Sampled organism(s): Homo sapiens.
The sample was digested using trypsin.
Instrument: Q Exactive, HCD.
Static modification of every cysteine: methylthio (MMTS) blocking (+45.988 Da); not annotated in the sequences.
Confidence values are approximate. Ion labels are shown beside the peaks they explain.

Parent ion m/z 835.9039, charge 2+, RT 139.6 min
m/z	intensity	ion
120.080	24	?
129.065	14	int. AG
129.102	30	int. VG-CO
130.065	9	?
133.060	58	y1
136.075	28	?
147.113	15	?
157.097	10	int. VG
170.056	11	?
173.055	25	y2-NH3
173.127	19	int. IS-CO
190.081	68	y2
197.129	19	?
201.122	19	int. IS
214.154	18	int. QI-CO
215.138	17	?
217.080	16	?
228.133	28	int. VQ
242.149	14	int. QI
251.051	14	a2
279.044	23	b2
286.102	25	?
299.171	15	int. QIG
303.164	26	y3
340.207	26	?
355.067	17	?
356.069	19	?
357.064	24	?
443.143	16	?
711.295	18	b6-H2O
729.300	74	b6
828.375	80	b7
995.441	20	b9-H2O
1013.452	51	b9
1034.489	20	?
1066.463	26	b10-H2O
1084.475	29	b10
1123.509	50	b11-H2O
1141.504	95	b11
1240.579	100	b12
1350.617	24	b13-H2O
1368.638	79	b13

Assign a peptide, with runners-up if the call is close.
ECISIHVGQAGVQIGN
Probability: 99%

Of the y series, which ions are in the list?
y1, y2 and y3.